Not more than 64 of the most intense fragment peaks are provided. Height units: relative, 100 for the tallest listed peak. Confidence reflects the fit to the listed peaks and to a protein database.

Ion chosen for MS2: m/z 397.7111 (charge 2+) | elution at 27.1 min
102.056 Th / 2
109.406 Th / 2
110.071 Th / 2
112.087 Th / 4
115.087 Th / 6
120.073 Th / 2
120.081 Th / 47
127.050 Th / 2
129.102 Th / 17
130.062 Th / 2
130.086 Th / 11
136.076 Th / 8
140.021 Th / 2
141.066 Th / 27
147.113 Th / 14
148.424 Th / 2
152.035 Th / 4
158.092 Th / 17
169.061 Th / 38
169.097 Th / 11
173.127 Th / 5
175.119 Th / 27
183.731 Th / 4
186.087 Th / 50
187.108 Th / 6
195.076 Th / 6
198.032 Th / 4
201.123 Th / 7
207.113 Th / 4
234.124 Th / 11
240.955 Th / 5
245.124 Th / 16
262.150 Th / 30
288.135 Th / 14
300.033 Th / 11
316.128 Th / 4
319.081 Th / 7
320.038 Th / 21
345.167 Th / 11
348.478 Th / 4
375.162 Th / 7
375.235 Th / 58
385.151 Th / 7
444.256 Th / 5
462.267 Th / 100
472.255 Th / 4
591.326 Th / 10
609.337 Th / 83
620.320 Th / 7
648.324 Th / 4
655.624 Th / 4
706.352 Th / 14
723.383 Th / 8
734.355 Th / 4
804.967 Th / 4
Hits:
* ANFSISR | 0.99
Mods: none
Elemental formula: C34H55N11O11
Calculated mass: 793.4083 Da
Precursor mass error: -0.8 ppm
Cleavages seen: 6 of 6
Neutral mass: 793.408 Da
Peak assignments:
imm(R-17): 112.09
imm(F): 120.08
a2: 158.09
b2-17: 169.06
int SI-28: 173.13
y1: 175.12
b2: 186.09
int SI: 201.12
y2-17: 245.12
y2: 262.15
b3-17: 316.13
y3: 375.24
y4-18: 444.26
y4: 462.27
y5-18: 591.33
y5: 609.34
y6-17: 706.35
y6: 723.38

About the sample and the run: Conditions of this sample: run type: standard. Fragmented using HCD. Origin: chemical peptide synthesis.